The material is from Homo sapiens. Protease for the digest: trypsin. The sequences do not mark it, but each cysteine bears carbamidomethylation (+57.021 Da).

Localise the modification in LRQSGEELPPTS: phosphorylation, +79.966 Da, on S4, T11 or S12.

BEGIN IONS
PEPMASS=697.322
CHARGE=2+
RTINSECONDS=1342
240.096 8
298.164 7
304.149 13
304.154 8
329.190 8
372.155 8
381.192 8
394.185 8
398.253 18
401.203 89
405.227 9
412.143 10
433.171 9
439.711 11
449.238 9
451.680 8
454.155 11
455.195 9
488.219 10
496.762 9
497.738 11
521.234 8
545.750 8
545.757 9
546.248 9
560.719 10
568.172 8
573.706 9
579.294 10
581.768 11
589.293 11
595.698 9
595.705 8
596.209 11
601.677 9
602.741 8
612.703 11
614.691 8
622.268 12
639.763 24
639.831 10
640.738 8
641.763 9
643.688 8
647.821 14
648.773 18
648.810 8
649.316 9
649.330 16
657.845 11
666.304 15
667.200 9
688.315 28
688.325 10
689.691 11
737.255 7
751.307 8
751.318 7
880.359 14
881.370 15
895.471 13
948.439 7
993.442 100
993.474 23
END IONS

y4 at 401.203, b7 at 880.359 and b8 at 993.442: consistent with S4, not with T11. It is S4, and not S12, that fits y4 at 401.203, b7 at 880.359 and b8 at 993.442. The modification is located at S4, i.e. LRQS[Phospho]GEELPPTS.

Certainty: 0.99
Assignments: y3 304.149; y4 401.203; b3 398.253; b5 622.268; b6 751.318; b7 880.359; b8 993.442; b9^2 545.750; b8-H3PO4 895.471; b8-H2O^2 488.219; b9-H3PO4^2 496.762; p-H2O^2 688.315; b9^2+i 546.248